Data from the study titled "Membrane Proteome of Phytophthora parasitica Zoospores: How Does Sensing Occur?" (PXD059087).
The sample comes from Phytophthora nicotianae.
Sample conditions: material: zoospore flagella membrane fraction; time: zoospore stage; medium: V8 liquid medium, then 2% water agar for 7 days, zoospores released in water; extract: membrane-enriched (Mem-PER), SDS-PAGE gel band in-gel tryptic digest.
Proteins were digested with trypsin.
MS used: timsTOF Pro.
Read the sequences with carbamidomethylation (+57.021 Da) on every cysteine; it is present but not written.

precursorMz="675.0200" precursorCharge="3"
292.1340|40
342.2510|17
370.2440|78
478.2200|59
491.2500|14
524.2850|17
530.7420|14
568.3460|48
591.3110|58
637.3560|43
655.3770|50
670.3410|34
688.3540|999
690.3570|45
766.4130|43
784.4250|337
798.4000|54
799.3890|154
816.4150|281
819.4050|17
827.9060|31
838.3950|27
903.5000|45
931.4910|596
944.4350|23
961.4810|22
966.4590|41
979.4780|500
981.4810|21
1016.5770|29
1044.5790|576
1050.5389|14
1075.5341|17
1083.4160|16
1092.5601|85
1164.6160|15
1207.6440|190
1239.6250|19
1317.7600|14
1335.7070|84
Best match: KGAIPTSEFLYQPLSEDK (0.99)
Formula: C92H143N21O30
Error: +3.6 ppm
Backbone bonds with an ion: 9 of 17
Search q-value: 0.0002
Measured neutral mass: 2022.038 Da
Specificity: one end was not made by the enzyme
Fragment ions:
292.1340|40 unassigned
342.2510|17 a4
370.2440|78 b4
478.2200|59 y4
491.2500|14 unassigned
524.2850|17 unassigned
530.7420|14 unassigned
568.3460|48 b6
591.3110|58 unassigned
637.3560|43 unassigned
655.3770|50 b7
670.3410|34 y6-H2O
688.3540|999 y6
690.3570|45 unassigned
766.4130|43 b8-H2O
784.4250|337 b8
798.4000|54 y7-H2O
799.3890|154 y7-NH3
816.4150|281 y7
819.4050|17 unassigned
827.9060|31 unassigned
838.3950|27 unassigned
903.5000|45 a9
931.4910|596 b9
944.4350|23 unassigned
961.4810|22 unassigned
966.4590|41 unassigned
979.4780|500 y8
981.4810|21 unassigned
1016.5770|29 a10
1044.5790|576 b10
1050.5389|14 unassigned
1075.5341|17 y9-NH3
1083.4160|16 unassigned
1092.5601|85 y9
1164.6160|15 unassigned
1207.6440|190 b11
1239.6250|19 y10
1317.7600|14 unassigned
1335.7070|84 b12